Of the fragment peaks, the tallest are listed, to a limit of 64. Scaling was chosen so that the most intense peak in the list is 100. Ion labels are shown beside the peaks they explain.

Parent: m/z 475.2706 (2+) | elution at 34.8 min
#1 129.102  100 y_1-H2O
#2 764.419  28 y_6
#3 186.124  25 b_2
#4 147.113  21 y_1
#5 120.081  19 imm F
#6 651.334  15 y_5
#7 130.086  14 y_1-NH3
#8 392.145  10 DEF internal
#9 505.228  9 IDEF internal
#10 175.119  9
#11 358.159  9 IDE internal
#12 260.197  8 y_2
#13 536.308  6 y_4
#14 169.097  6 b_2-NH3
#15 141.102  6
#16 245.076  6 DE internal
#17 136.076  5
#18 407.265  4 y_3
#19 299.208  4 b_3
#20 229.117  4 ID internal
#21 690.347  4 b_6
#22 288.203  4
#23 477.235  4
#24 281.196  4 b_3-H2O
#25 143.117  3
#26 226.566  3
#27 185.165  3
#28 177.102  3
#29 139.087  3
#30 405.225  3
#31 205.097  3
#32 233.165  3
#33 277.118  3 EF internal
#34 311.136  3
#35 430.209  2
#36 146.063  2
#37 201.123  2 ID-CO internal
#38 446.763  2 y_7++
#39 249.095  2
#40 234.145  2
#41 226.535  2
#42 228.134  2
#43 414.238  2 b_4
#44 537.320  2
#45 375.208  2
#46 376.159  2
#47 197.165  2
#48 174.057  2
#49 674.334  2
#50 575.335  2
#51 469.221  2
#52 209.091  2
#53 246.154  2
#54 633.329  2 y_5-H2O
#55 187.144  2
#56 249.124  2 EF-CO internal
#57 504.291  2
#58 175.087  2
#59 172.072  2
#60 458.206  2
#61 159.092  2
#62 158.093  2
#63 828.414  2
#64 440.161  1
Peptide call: GKIDEFIK [99%]
Modifications: none
Elemental formula: C44H72N10O13
Calculated monoisotopic mass: 948.5280 Da
Error: -1.5 ppm
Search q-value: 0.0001
Species: Fervidobacterium pennivorans
Observed mass: 948.527 Da

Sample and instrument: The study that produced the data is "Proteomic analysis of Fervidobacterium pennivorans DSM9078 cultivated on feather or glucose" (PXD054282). The sample was prepared from Fervidobacterium pennivorans DSM 9078. Enzyme used for proteolysis: trypsin. Instrument = Orbitrap Exploris 480.